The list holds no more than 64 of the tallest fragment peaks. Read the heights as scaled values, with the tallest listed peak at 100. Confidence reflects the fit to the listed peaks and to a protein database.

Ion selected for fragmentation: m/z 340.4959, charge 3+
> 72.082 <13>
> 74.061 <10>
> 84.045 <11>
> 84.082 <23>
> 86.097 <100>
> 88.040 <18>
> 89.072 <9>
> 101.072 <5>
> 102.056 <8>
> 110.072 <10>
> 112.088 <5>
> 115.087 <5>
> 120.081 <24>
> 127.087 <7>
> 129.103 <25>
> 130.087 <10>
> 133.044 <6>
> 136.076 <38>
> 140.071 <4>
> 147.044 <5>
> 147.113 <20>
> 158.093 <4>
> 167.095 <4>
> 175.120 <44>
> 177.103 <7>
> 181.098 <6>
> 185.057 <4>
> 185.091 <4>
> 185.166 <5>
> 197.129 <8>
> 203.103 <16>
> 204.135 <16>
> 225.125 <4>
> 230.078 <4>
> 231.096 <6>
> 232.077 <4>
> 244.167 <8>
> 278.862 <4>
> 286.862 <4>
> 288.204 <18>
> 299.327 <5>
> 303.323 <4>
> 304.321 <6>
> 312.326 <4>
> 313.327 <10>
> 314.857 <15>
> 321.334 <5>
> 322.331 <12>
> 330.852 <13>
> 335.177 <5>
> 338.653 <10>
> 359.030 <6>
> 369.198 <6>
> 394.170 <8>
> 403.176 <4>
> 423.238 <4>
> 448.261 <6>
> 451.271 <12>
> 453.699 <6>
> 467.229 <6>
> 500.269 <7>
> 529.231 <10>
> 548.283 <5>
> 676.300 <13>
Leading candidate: ITEFC(+57.02)H(+57.02)R (prob. 90%)
Modifications: carbamidomethylation on C5 and carbamidomethylation on H6
Monoisotopic mass: 1018.4654 Da
Intensity explained: 40%
From protein: Protein disulfide-isomerase (P4HB, P07237)
Position in protein: 339-345
Protein's organism: Homo sapiens
Precursor neutral mass: 1018.466 Da
Peak annotations: y1 at 175.120 | y2 at 369.198 | y3 at 529.231 | y4 at 676.300 | y4^2 at 338.653 | y5^2 at 403.176 | y6^2 at 453.699 | y1-17 at 158.093 | y5-18^2 at 394.170 | b2-18 at 197.129 | immonium T at 74.061 | immonium E-18 at 84.045 | immonium L/I at 86.097 | immonium E at 102.056 | immonium H at 110.072 | immonium R-17 at 112.088 | immonium F at 120.081 | immonium C(cam) at 133.044

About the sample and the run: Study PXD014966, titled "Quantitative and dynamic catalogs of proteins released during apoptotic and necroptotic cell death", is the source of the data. Sample from Homo sapiens. The study maps proteins released by human myeloid cells undergoing TNF-induced apoptosis or necroptosis using label-free proteomics in time-course experiments. These runs are total proteomes of cells treated with vehicle, a caspase inhibitor, or TNF plus a SMAC mimetic for 1 to 7 hours. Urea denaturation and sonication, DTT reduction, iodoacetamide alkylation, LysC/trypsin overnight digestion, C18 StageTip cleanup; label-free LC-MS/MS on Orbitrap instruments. The peptides come from proteins digested with trypsin. Peptides were fragmented with HCD.